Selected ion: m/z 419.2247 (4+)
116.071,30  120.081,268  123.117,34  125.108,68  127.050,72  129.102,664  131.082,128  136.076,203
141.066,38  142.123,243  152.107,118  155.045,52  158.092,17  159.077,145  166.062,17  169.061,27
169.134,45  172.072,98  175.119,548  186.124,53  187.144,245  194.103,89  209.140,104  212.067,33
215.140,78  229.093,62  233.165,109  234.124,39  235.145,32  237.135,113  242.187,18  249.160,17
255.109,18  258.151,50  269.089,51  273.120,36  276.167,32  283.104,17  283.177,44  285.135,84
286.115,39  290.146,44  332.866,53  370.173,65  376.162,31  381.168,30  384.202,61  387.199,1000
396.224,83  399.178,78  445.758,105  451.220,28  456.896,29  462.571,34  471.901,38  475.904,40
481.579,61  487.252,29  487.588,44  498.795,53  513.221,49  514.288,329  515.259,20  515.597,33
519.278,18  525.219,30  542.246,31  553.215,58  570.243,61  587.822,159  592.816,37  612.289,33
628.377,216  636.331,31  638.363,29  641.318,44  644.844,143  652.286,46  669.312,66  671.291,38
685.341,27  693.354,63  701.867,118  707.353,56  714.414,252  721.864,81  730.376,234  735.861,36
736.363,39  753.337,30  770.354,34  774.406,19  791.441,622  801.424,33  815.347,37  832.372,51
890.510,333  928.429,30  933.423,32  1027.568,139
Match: LTGNNFHVYLKPDR [99%]
Modified residues: none; Formula: C76H116N22O21; Intensity explained: 65%; Observed mass: 1672.870 Da; Residues whose order the peaks leave open: L1-T2
Ions assigned: 120.08 Imm-F, 131.08 int. TG-CO, 136.08 Imm-Y, 141.07 int. TG-H2O, 158.09 y1-NH3, 159.08 int. TG, 172.07 int. GN, 175.12 y1, 187.14 a2, 194.10 y3²⁺, 209.14 int. HV-CO, 215.14 b2, 229.09 int. NN, 237.14 int. HV, 242.19 int. LK, 258.15 y4²⁺, 273.12 y2-NH3, 285.14 int. FH, 286.12 int. GNN, 290.15 y2, 370.17 y3-NH3, 376.16 int. NNF, 384.20 int. FHV, 387.20 y3, 396.22 y6²⁺, 399.18 int. NFH, 445.76 y7²⁺, 487.25 y12³⁺, 487.59 y12³⁺ 13C, 513.22 int. NNFH, 514.29 y8²⁺, 587.82 y9²⁺, 628.38 y5, 636.33 y10-NH3²⁺, 644.84 y10²⁺, 693.35 y11-NH3²⁺, 701.87 y11²⁺, 721.86 y12-NH3²⁺, 730.38 y12²⁺, 791.44 y6, 890.51 y7, 1027.57 y8

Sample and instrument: Digestion protease: trypsin. The fragmentation method was HCD, and the measurements were made on Q Exactive HF.